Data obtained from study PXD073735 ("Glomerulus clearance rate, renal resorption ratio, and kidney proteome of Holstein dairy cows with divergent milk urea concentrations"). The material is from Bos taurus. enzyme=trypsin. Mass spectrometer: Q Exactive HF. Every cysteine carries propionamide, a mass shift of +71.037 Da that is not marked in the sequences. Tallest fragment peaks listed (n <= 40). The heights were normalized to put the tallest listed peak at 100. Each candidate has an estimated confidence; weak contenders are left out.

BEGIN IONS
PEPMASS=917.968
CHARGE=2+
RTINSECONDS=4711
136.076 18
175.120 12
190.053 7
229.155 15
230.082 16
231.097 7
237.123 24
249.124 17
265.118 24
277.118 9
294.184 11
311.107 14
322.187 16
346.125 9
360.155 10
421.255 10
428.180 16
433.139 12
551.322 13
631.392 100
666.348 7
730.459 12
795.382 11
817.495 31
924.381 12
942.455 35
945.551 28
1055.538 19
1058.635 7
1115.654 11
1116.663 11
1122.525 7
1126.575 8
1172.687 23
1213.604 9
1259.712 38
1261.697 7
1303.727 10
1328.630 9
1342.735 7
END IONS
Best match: TYYM[Oxidation]SGGLQSVPIVFR isolated at M+1 0.90
Formula: C84H128N20O24S; Theoretical neutral mass: 1832.9131 Da; Order not shown by the fragments: T1-Y2, P12-I13
Peak annotations:
136.076 → immonium Y
175.120 → y1
237.123 → a2
265.118 → b2
311.107 → internal-YM[Oxidation]
322.187 → y2
421.255 → y3
428.180 → b3
631.392 → y5
730.459 → y6
817.495 → y7
945.551 → y8
1058.635 → y9
1115.654 → y10
1116.663 → y10 iso1
1172.687 → y11
1259.712 → y12
Looks chimeric with: EFTEDSAIFEDGTVFK (2+, m/z 917.92): b2 277.118, y2 294.184, y5 551.322, y6 666.348, y7 795.382, y8 942.455, y9 1055.538, y10 1126.575, y11 1213.604, y12 1328.630